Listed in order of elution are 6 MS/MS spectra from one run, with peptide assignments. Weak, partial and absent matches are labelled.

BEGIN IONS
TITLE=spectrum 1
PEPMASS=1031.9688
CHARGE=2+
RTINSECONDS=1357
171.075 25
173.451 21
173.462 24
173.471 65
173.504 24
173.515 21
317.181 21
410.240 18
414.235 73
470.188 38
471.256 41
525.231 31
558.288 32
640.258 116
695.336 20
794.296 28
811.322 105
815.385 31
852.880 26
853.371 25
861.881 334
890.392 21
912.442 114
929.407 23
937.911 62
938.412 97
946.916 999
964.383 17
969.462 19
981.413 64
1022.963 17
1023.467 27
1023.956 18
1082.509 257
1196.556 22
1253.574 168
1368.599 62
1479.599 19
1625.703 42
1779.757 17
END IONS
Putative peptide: no confident match

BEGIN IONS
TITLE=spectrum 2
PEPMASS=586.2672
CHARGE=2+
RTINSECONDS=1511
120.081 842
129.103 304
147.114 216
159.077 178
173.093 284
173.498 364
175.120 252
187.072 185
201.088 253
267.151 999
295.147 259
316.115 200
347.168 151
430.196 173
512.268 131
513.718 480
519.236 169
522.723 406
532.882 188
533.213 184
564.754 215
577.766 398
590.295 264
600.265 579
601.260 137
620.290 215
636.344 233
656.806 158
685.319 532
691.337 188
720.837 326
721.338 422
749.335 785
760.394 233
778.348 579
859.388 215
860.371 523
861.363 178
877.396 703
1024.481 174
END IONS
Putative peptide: FFQEENTEK
Chance of being right: 90%
Peak identities: 147.114 is y1 +K, 620.290 is y5, 749.335 is y6 +E, 877.396 is y7 +Q, 295.147 is b2 +FF, 129.103 is y1-H2O, 859.388 is y7-H2O, 860.371 is y7-NH3, 430.196 is y7-H2O^2, 267.151 is a2, 120.081 is Imm-F

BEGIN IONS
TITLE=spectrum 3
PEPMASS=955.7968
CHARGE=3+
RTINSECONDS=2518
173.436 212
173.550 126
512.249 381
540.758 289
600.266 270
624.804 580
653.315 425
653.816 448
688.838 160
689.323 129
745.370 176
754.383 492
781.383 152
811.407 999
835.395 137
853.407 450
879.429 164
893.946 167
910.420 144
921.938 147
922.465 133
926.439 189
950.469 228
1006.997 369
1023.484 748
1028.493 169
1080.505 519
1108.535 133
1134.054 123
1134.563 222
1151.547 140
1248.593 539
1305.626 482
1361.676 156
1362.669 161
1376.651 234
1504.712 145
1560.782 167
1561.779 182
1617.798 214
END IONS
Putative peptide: unknown

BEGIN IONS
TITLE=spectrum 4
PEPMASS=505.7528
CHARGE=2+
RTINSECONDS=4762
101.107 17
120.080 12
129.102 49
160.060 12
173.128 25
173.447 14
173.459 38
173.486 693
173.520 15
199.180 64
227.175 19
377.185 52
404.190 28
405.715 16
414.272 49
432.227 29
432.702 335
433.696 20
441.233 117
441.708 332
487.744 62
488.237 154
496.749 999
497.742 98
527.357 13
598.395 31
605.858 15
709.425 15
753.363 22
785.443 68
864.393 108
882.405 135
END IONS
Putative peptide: unknown

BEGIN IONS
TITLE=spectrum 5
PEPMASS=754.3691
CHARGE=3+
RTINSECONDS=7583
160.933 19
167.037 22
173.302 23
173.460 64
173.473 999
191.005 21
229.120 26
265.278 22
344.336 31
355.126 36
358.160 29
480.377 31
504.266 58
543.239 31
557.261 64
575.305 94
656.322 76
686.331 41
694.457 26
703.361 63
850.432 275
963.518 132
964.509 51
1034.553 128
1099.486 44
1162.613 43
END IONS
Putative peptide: no reliable match

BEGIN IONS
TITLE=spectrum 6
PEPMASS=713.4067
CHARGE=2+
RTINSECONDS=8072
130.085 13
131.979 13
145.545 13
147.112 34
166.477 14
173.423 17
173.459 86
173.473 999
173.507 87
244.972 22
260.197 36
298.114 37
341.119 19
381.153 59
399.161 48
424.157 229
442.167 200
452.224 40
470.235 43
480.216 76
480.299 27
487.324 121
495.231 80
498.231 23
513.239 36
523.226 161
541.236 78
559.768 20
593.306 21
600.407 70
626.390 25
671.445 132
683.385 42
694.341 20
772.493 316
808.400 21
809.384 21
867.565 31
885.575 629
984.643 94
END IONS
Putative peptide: unassigned

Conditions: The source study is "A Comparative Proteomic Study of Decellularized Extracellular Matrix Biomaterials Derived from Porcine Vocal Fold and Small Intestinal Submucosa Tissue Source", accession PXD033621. Species sampled: Sus scrofa. The study compares the proteomes of decellularized extracellular matrix (dECM) biomaterials from two porcine tissue sources. Native vocal fold tissue, vocal fold dECM, and a commercial small intestinal submucosa dECM were each analysed in six runs. Conditions of this sample: material: vocal fold; treatment: native (not decellularized). Digestion was done with trypsin. Measurements were performed with Orbitrap Fusion as the instrument.